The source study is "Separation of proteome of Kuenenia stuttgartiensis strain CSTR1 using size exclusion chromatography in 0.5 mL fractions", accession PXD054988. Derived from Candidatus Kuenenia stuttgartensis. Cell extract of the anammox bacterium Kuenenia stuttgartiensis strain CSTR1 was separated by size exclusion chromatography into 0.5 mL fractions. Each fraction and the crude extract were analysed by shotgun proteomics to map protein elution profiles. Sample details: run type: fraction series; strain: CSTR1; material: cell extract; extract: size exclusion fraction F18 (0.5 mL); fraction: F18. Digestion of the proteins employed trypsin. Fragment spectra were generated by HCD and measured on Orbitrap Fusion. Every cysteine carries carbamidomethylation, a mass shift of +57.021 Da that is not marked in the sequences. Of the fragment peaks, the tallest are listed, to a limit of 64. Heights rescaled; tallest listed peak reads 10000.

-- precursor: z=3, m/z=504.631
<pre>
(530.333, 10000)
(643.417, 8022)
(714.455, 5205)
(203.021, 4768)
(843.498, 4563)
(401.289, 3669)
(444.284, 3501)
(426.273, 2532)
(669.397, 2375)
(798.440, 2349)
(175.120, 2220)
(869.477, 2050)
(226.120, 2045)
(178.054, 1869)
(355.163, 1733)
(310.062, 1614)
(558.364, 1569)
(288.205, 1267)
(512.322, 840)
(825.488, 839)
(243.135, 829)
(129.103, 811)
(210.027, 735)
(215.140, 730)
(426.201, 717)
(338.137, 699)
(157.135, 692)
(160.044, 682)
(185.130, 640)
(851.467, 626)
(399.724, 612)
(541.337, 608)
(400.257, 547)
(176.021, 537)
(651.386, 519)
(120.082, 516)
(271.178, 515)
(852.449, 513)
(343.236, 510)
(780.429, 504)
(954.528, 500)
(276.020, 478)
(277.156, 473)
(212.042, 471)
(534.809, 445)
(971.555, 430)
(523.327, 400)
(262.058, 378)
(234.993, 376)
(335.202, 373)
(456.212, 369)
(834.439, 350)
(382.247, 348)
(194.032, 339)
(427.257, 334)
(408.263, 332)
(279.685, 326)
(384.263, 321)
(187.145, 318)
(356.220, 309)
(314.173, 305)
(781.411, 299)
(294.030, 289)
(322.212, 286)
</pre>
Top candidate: KTLTPQEAIELIR
Probability: 0.99
PTMs: none | Chemical formula: C67H118N18O21 | Intensity explained: 78% | Bond coverage: 10 of 12 | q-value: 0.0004 | Stretches of unproven order: K1-L3
Peak annotations: 530.333 = y4, 643.417 = y5, 714.455 = y6, 843.498 = y7, 401.289 = y3, 444.284 = b4, 426.273 = b4-18, 669.397 = b6, 798.440 = b7, 175.120 = y1, 869.477 = b8, 226.120 = internal PQ, 355.163 = internal PQE, 288.205 = y2, 512.322 = y4-18, 825.488 = y7-18, 243.135 = internal IE, 215.140 = internal TL, 426.201 = internal PQEA, 157.135 = internal AI-28, 185.130 = internal AI, 851.467 = b8-18, 399.724 = b7(2+), 541.337 = b5, 651.386 = b6-18, 271.178 = y2-17, 852.449 = b8-17, 343.236 = b3, 780.429 = b7-18, 954.528 = y8-17, 534.809 = y9(2+), 971.555 = y8, 523.327 = b5-18, 335.202 = b6(2+), 456.212 = internal TPQE, 427.257 = b4-17, 384.263 = y3-17, 187.145 = internal TL-28, 356.220 = internal IEL, 314.173 = internal EAI, 781.411 = b7-17, 322.212 = y5(2+)